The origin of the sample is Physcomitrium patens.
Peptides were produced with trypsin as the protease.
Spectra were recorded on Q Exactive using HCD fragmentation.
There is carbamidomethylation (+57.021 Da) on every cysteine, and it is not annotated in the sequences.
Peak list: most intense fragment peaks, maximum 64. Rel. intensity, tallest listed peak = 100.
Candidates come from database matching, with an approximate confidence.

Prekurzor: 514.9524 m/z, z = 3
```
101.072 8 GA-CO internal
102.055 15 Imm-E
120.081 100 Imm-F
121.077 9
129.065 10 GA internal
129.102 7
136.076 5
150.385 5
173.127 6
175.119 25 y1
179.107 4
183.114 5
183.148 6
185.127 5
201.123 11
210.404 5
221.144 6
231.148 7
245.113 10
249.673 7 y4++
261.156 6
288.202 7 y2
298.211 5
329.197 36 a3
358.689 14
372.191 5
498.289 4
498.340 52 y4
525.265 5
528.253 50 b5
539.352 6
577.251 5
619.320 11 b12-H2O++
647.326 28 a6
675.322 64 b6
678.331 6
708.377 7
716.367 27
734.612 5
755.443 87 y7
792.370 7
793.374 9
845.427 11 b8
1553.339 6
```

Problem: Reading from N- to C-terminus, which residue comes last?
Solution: Residue: arginine (R).

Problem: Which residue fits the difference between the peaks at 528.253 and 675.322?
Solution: They sit 147.069 apart, and that matches phenylalanine (F) (residue mass 147.068).

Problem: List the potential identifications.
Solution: RAEGNFLGAEPILR, almost certain

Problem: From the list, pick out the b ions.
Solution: b5, b6 and b8.

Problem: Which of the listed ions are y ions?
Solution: y1, y2, y4 and y7.

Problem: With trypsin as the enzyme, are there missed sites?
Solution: 1 skipped, after R1.